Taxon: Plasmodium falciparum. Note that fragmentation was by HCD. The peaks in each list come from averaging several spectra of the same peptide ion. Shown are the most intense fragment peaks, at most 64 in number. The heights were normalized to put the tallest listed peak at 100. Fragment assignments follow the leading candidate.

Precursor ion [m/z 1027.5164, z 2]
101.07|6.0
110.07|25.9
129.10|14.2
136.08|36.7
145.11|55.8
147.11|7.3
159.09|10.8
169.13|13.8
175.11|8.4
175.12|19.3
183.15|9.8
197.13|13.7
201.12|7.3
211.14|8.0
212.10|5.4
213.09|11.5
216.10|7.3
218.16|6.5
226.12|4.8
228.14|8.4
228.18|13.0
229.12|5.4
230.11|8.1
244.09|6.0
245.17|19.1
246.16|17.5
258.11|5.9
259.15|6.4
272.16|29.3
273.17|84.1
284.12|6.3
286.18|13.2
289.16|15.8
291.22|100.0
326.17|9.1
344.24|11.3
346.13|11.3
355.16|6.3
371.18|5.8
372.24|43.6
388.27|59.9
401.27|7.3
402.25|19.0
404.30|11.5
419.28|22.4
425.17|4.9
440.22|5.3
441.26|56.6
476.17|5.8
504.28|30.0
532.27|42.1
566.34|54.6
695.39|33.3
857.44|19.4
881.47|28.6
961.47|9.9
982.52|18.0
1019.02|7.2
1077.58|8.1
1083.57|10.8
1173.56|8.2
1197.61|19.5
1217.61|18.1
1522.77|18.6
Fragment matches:
291.22,y1
419.28,y2
566.34,y3
695.39,y4
881.47,y5
982.52,y6
1083.57,y7
1197.61,y8
1522.77,y11
273.17,b1
372.24,b2
532.27,b3
857.44,b6
1173.56,b9
401.27,y2-H2O
402.25,y2-NH3
245.17,a1
344.24,a2
504.28,a3
183.15,internal-PL-CO
201.12,internal-LD-CO
211.14,internal-PL
216.10,internal-NT
229.12,internal-LD
326.17,internal-PLD
371.18,internal-C[+57.0215]PL
440.22,internal-PLDN
101.07,Imm-Q
159.09,Imm-W
145.11,whole tag
Candidate: [+144.1021]-QVC[+57.0215]PLDNTTWEFQK[+144.1021]
Conf.: near certain, 99%
Close rivals: nothing close
Elemental formula: C86[13C]6H140N22[15N]2O27S; Calculated mass: 2053.0182 Da; Intensity explained: 59%; Bonds covered: 11 of 13; Order taken from the database: P4-D6